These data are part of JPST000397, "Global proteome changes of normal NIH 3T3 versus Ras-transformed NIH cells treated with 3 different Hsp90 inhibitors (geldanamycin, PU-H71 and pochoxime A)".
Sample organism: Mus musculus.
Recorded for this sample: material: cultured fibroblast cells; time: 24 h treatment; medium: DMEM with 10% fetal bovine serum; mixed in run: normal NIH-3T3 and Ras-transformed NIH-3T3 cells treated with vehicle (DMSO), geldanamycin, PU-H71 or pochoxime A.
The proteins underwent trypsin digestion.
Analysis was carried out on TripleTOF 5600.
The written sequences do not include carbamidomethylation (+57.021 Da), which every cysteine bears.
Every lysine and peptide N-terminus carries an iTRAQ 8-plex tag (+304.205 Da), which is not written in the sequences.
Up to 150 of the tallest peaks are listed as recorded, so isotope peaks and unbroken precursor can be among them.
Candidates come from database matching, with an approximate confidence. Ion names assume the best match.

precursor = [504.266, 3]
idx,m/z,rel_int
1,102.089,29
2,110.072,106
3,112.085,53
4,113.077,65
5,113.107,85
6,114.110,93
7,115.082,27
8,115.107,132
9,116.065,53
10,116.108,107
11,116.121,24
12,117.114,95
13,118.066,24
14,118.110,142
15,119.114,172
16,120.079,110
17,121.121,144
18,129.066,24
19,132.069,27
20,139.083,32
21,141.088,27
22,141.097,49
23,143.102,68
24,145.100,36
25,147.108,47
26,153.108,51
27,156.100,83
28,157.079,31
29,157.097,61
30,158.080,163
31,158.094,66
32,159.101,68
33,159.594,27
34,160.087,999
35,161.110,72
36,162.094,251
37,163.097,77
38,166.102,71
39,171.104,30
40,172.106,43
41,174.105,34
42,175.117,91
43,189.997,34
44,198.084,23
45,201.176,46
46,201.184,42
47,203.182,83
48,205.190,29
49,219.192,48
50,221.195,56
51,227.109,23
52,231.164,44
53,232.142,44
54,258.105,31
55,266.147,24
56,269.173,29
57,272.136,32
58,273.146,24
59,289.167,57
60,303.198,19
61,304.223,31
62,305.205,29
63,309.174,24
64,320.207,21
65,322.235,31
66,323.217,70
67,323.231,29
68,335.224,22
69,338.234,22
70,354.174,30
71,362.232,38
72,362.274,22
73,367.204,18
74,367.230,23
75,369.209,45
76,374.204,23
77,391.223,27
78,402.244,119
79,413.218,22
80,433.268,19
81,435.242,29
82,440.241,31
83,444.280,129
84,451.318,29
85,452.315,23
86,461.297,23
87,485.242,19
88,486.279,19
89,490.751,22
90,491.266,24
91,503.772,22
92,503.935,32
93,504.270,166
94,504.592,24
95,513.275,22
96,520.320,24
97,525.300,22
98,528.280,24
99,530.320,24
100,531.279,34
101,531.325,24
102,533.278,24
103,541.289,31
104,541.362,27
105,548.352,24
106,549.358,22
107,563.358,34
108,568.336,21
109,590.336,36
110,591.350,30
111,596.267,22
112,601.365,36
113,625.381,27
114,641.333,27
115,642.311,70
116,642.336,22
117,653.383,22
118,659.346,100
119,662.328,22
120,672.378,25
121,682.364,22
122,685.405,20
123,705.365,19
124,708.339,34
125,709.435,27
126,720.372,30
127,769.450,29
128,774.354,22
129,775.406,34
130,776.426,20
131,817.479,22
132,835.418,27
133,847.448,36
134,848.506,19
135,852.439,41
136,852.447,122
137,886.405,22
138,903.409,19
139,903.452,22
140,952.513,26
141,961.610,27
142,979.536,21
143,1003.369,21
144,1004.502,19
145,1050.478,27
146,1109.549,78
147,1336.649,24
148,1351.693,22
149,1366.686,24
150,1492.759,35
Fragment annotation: {"175.117": "y1+ +R", "232.142": "y2+ +G", "289.167": "y3+ +G", "402.244": "y4+ +L", "531.279": "y5+ +E", "266.147": "y5++", "659.346": "y6+ +Q", "903.409": "y8+ +ED", "1050.478": "y9+ +F", "231.164": "b1++ +R", "369.209": "b3++ +FE", "852.447": "b4+ +D", "490.751": "b5++ +Q", "1109.549": "b6+ +E", "1336.649": "b9+ +LGG", "158.094": "y1-NH3+", "272.136": "y3-NH3+", "513.275": "y5-H2O+", "641.333": "y6-H2O+", "642.311": "y6-NH3+", "591.350": "b2-NH3+", "835.418": "b4-NH3+", "709.435": "a3+", "504.270": "parent+++", "112.085": "immonium R-NH3", "113.107": "tag reporter", "114.110": "tag reporter", "115.107": "tag reporter", "116.108": "tag reporter", "116.121": "tag reporter", "117.114": "tag reporter", "118.110": "tag reporter", "119.114": "tag reporter", "121.121": "tag reporter", "642.336": "y6-H2O+ isotope"}
Sequence: RFEDQELGGR - high
Elemental formula: C57[13C]7H103N20[15N]O21
Monoisotopic mass: 1509.7843 Da
Cleavages seen: 9 of 9
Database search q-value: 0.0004
From protein: Tyrosine-protein kinase BAZ1B (Baz1b, Q9Z277)
Position in protein: 580-589
Species: Mus musculus
Measured neutral mass: 1509.776 Da